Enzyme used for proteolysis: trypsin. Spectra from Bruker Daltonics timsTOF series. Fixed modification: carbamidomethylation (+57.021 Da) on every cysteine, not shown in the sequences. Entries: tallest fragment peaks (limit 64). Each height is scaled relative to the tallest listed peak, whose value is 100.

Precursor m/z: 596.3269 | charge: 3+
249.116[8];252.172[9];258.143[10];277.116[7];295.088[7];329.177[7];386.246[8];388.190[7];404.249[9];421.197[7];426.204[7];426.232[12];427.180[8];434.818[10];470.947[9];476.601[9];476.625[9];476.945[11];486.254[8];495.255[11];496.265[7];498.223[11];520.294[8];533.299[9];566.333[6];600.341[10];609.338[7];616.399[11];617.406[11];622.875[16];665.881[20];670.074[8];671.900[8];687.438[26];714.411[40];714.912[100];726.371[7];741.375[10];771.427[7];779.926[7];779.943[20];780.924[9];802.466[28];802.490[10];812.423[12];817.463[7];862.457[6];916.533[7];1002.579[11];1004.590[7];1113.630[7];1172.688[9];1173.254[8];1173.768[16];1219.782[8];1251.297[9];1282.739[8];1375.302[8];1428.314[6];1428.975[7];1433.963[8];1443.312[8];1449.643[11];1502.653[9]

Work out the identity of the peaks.
y(13)++ (714.411); y(7) (802.466); y(6) (687.438); y(12)++ (665.881); b(15)-NH3++ (812.423); int. PSIQ (426.232); y(5) (616.399); y(9) (1002.579); y(2)-H2O (258.143); y(3) (404.249); y(14)++ (779.926)

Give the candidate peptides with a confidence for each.
- EVMPSIQSLDALVKEK, probability 99%

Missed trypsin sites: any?
The number of missed sites is 1: after K14.

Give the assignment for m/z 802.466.
The ion y(7) gives the peak at m/z 802.466; it corresponds to the last 7 residues (DALVKEK), charge 1+.